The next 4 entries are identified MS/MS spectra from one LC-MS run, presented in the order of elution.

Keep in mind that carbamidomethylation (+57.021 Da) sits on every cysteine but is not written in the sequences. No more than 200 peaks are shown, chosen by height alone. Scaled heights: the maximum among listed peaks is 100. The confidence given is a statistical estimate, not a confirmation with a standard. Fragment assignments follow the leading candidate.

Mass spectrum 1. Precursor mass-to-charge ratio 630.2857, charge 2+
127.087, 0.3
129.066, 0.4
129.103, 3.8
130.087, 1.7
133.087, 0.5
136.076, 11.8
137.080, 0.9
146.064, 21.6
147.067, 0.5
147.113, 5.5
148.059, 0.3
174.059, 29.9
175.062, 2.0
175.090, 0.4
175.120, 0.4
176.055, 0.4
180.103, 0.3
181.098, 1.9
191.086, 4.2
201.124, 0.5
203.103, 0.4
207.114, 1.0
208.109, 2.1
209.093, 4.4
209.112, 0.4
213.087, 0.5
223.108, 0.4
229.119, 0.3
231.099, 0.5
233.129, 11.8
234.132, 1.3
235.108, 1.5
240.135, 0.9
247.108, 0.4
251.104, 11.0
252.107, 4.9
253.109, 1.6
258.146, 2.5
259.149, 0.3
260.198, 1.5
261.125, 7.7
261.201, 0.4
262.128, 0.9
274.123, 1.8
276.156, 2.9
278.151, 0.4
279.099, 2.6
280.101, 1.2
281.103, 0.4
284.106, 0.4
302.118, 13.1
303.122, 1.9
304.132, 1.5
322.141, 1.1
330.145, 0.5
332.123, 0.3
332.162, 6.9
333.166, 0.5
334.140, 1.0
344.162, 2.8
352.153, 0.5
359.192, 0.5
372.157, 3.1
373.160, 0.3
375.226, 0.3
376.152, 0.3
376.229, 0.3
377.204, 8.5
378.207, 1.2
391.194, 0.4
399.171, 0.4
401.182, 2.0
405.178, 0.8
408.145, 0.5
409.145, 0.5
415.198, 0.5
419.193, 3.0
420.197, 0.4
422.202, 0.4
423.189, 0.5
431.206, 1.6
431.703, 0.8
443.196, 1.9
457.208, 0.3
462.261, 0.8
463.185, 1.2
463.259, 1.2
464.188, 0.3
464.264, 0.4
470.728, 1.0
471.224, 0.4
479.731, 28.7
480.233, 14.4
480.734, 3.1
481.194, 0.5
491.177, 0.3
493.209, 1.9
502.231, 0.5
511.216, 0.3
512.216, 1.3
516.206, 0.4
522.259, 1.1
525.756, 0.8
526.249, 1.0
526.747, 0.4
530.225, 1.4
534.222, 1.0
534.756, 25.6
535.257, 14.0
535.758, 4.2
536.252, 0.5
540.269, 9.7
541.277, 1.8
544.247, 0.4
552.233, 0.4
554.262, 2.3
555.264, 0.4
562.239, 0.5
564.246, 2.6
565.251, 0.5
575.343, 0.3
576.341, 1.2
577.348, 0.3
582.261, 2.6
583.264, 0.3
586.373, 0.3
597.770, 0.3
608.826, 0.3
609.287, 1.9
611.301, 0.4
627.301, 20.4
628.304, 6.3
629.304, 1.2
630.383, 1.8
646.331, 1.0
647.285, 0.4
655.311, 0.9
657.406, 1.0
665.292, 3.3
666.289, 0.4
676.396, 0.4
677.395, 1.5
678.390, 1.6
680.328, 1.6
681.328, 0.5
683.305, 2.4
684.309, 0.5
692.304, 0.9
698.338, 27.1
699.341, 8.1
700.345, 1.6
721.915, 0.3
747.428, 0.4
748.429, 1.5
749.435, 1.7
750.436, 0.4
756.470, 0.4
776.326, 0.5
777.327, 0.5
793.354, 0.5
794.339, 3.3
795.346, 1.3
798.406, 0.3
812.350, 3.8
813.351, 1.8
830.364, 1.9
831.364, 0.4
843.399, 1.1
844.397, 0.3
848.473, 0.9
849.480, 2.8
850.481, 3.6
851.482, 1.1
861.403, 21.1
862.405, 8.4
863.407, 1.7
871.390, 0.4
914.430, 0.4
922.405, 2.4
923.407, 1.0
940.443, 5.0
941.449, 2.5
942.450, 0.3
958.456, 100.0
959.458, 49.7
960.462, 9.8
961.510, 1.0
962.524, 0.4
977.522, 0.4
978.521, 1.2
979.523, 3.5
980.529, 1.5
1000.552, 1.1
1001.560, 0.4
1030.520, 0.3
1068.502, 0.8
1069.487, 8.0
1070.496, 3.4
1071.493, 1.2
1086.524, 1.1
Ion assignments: 147.113 is y1, 276.156 is y2, 377.204 is y3, 540.269 is y4, 627.301 is y5, 698.338 is y6, 861.403 is y7, 431.206 is y7^2, 958.456 is y8, 479.731 is y8^2, 1086.524 is y9, 174.059 is b1, 302.118 is b2, 399.171 is b3, 562.239 is b4, 129.103 is y1-H2O, 130.087 is y1-NH3, 258.146 is y2-H2O, 359.192 is y3-H2O, 522.259 is y4-H2O, 609.287 is y5-H2O, 680.328 is y6-H2O, 843.399 is y7-H2O, 422.202 is y7-H2O^2, 940.443 is y8-H2O, 470.728 is y8-H2O^2, 1068.502 is y9-H2O, 1069.487 is y9-NH3, 534.756 is y9-H2O^2, 284.106 is b2-H2O, 146.064 is a1, 274.123 is a2, 203.103 is internal-TE-CO, 207.114 is internal-YA-CO, 213.087 is internal-TE-H2O, 223.108 is internal-SY-CO, 231.099 is internal-TE, 233.129 is internal-PY-CO, 235.108 is internal-YA, 251.104 is internal-SY, 261.125 is internal-PY, 304.132 is internal-YAS-H2O, 322.141 is internal-YAS, 332.162 is internal-PYA, 334.140 is internal-SYT-H2O, 352.153 is internal-SYT, 419.193 is internal-PYAS, 423.189 is internal-ASYT, 481.194 is internal-SYTE, 582.261 is internal-PYASY, 683.305 is internal-PYASYT, 136.076 is imm Y, 137.080 is imm Y 13C, 147.067 is a1 13C, 175.062 is b1 13C, 234.132 is internal-PY-CO 13C, 259.149 is y2-H2O 13C, 262.128 is internal-PY 13C, 303.122 is b2 13C, 333.166 is internal-PYA 13C, 378.207 is y3 13C, 420.197 is internal-PYAS 13C, 431.703 is y7^2 13C, 480.233 is y8^2 13C, 480.734 is y8^2 13C2, 535.257 is y9-H2O^2 13C, 535.758 is y9-H2O^2 13C2, 541.277 is y4 13C, 583.264 is internal-PYASY 13C, 628.304 is y5 13C, 629.304 is y5 13C2, 681.328 is y6-H2O 13C, 684.309 is internal-PYASYT 13C, 699.341 is y6 13C, 700.345 is y6 13C2, 844.397 is y7-H2O 13C, 862.405 is y7 13C, 863.407 is y7 13C2, 941.449 is y8-H2O 13C, 942.450 is y8-H2O 13C2, 959.458 is y8 13C, 960.462 is y8 13C2, 1070.496 is y9-NH3 13C, 1071.493 is y9-NH3 13C2
Top hit: (ac)-MQPYASYTEK
Probability: 0.99

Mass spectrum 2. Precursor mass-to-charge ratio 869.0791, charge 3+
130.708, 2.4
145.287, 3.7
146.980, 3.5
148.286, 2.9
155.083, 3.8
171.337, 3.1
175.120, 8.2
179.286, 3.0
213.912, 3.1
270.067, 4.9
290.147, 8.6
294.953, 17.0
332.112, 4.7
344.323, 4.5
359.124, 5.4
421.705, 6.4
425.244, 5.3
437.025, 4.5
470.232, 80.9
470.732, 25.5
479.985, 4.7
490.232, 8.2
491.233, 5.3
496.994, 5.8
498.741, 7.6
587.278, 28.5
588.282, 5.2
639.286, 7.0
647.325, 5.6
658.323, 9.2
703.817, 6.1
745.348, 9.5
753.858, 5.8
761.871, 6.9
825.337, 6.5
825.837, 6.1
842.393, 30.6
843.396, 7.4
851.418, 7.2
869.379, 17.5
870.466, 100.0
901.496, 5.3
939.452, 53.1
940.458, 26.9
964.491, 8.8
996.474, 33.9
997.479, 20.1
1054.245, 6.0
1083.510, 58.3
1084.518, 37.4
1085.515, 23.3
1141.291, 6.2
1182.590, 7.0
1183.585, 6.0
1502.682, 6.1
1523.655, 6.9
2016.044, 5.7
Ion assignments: 175.120 is y1, 290.147 is y2, 490.232 is y4, 587.278 is y5, 658.323 is y6, 745.348 is y7, 842.393 is y8, 421.705 is y8^2, 939.452 is y9, 470.232 is y9^2, 996.474 is y10, 498.741 is y10^2, 1083.510 is y11, 1182.590 is y12, 647.325 is b6, 851.418 is b8, 964.491 is b9, 761.871 is b14^2, 1523.655 is y15-NH3, 639.286 is b12-H2O^2, 703.817 is b13-NH3^2, 155.083 is internal-GP, 332.112 is internal-TDD, 470.732 is y9^2 13C, 491.233 is y4 13C, 588.282 is y5 13C, 843.396 is y8 13C, 940.458 is y9 13C, 997.479 is y10 13C, 1084.518 is y11 13C, 1085.515 is y11 13C2, 1183.585 is y12 13C
Top hit: KNVM(ox)SAFGLTDDQVSGPPSAPAEDR
Probability: 0.99

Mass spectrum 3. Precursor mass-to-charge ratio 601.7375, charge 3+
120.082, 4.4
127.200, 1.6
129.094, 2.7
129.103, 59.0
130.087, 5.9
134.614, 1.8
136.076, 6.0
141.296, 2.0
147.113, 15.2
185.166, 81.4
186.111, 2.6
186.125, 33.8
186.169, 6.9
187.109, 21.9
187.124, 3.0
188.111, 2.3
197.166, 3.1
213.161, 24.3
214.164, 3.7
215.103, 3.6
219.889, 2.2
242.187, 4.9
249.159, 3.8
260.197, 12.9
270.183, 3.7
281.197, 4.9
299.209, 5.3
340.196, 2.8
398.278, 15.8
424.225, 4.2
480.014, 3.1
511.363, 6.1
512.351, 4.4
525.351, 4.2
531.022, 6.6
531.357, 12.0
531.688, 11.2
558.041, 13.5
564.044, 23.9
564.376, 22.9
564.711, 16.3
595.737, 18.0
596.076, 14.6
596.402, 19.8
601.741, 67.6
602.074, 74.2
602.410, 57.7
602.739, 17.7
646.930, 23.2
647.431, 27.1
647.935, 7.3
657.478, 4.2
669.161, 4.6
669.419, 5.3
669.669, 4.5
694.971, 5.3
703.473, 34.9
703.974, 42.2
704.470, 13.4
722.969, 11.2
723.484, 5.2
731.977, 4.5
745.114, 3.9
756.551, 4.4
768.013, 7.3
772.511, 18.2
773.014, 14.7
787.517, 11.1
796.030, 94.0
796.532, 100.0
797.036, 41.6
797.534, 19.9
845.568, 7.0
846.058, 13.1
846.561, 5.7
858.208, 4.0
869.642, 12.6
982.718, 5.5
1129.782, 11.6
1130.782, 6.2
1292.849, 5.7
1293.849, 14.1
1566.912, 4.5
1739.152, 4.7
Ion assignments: 147.113 is y1, 260.197 is y2, 657.478 is y5, 756.551 is y6, 869.642 is y7, 982.718 is y8, 1129.782 is y9, 1292.849 is y10, 646.930 is y10^2, 703.473 is y11^2, 796.030 is y13^2, 531.022 is y13^3, 845.568 is y14^2, 564.044 is y14^3, 213.161 is b2, 270.183 is b3, 398.278 is b4, 511.363 is b5, 772.511 is b13^2, 129.103 is y1-H2O, 130.087 is y1-NH3, 787.517 is y13-NH3^2, 185.166 is a2, 242.187 is a3, 595.737 is precursor-H2O^3, 601.741 is precursor^3, 186.125 is internal-GK, 299.209 is internal-GKI, 424.225 is internal-IYF, 120.082 is imm F, 136.076 is imm Y, 186.169 is a2 13C, 214.164 is b2 13C, 531.357 is y13^3 13C, 531.688 is y13^3 13C2, 564.376 is y14^3 13C, 564.711 is y14^3 13C2, 596.076 is precursor-H2O^3 13C, 602.074 is precursor^3 13C, 602.410 is precursor^3 13C2, 647.431 is y10^2 13C, 647.935 is y10^2 13C2, 703.974 is y11^2 13C, 704.470 is y11^2 13C2, 773.014 is b13^2 13C, 796.532 is y13^2 13C, 797.036 is y13^2 13C2, 797.534 is y13^2 13C3, 1130.782 is y9 13C
Top hit: IVGKIYFLLVRIKIK
Probability: 0.99

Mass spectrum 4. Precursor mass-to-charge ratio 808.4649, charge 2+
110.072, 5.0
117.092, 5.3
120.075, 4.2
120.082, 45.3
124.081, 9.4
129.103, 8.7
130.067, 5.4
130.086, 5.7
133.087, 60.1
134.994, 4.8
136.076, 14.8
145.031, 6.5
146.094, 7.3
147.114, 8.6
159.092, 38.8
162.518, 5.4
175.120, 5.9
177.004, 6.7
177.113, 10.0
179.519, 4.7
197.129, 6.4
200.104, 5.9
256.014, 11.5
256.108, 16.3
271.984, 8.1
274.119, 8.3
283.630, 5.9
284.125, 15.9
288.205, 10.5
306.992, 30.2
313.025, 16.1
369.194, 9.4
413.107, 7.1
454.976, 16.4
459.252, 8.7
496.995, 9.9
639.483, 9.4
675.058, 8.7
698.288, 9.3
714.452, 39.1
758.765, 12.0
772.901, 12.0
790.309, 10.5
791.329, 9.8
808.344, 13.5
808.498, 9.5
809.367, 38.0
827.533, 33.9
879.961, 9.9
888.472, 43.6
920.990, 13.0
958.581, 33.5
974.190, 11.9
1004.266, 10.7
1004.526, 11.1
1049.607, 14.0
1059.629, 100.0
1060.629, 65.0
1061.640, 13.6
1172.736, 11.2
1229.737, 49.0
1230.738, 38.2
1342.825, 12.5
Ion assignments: 175.120 is y1, 288.205 is y2, 714.452 is y6, 827.533 is y7, 958.581 is y8, 1059.629 is y9, 1229.737 is y11, 1342.825 is y12, 274.119 is b2, 256.108 is b2-H2O, 369.194 is b3-H2O, 159.092 is imm W, 1060.629 is y9 13C, 1061.640 is y9 13C2, 1230.738 is y11 13C
Top hit: WSLGITMIELAILR
Probability: 0.99

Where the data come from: This one is from Homo sapiens. The fragmentation method was HCD.